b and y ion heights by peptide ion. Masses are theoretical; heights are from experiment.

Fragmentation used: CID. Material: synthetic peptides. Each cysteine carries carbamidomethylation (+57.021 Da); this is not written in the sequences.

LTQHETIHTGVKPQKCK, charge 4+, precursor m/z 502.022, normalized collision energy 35
147.113	1	y1
154.075	1	y2^2
215.139	6	b2
218.123	1	y3^2
263.486	1	y6^3
282.152	1	y4^2
296.509	1	y7^3
305.153	1	b5^2
307.143	2	y2
315.516	1	y8^3
330.679	4	y5^2
343.198	1	b3
349.199	1	y9^3
354.517	2	b9^3
355.677	1	b6^2
394.726	25	y6^2
394.885	25	y10^3
432.580	3	y11^3
435.238	7	y3
444.260	49	y7^2
449.246	3	b12^3
466.262	26	y12^3
472.771	18	y8^2
480.257	13	b4
480.749	33	b8^2
509.277	3	y13^3
523.295	36	y9^2
524.283	6	b14^3
531.272	5	b9^2
554.963	58	y14^3
559.783	4	b10^2
563.297	3	y4
591.824	100	y10^2
597.649	12	y15^3
609.299	9	b5
609.317	9	b11^2
620.325	15	b16^3
631.332	22	y16^3
648.366	2	y11^2
660.350	8	y5
673.365	4	b12^2
698.890	3	y12^2
710.347	3	b6
763.411	5	y13^2
785.920	1	b14^2
788.445	2	y6
823.431	9	b7
831.941	4	y14^2
849.968	1	b15^2
887.513	1	y7
944.535	1	y8
960.490	1	b8
1045.582	1	y9
1217.627	1	b11

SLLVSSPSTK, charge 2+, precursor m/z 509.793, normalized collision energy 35
147.113	1	y1
201.123	30	b2
248.160	2	y2
260.142	1	y5^2
314.207	36	b3
335.193	1	y3
353.193	2	y7^2
409.735	23	y8^2
413.276	42	b4
432.245	10	y4
466.277	6	y9^2
500.308	100	b5
519.277	23	y5
587.340	5	b6
606.309	76	y6
684.393	1	b7
705.378	54	y7
771.425	1	b8
818.462	51	y8
872.472	4	b9
931.546	1	y9

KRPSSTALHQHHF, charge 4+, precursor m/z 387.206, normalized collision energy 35
128.090	1	b3^3
143.105	1	b2^2
152.076	1	y2^2
157.101	1	b4^3
166.086	20	y1
186.112	1	b5^3
190.092	1	y4^3
220.606	1	y3^2
235.779	1	y5^3
284.635	11	y4^2
297.152	1	y7^3
303.145	14	y2
326.854	10	b9^3
329.188	4	b6^2
330.835	5	y8^3
353.164	12	y5^2
359.846	4	y9^3
369.540	14	b10^3
409.706	28	y6^2
415.227	17	b11^3
421.207	100	y11^3
421.248	100	b8^2
440.204	12	y3
445.225	11	y7^2
469.288	1	b4
473.241	37	y12^3
489.778	11	b9^2
495.749	20	y8^2
539.265	11	y9^2
553.807	2	b10^2
556.320	1	b5
568.263	9	y4
582.781	6	y10^2
622.336	15	b11^2
631.307	10	y11^2
657.368	1	b6
690.866	1	b12^2
705.322	1	y5
728.405	1	b7
841.489	1	b8
889.443	1	y7

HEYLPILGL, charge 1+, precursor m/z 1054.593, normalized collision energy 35
302.207	1	y3
415.292	1	y4
430.172	12	b3
512.344	36	y5
543.256	46	b4
625.428	12	y6
640.309	7	b5
753.393	43	b6
788.492	4	y7
866.477	100	b7
917.534	1	y8
923.499	32	b8

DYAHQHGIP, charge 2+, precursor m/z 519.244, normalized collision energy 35
212.121	1	y4^2
229.155	1	y2
244.100	1	b4^2
276.150	1	y5^2
279.098	1	b2
286.176	1	y3
308.130	1	b5^2
344.680	1	y6^2
350.135	1	b3
376.659	1	b6^2
380.198	1	y7^2
405.170	17	b7^2
423.235	1	y4
461.712	100	b8^2
461.730	100	y8^2
487.194	4	b4
551.294	1	y5
615.252	2	b5
688.353	2	y6
752.311	2	b6
759.390	1	y7
809.333	4	b7
922.417	30	b8
922.453	30	y8

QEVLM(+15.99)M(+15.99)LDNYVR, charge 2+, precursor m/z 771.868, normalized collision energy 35
258.108	11	b2
274.187	18	y2
357.177	18	b3
390.206	1	y6^2
437.251	34	y3
470.261	7	b4
537.241	40	y8^2
551.294	69	y4
593.783	76	y9^2
617.296	8	b5
643.318	42	y10^2
666.321	84	y5
707.839	5	y11^2
764.332	16	b6
779.405	43	y6
877.416	11	b7
926.440	100	y7
992.443	16	b8
1073.475	80	y8
1106.486	9	b9
1186.559	41	y9
1269.549	6	b10
1285.628	28	y10
1368.617	18	b11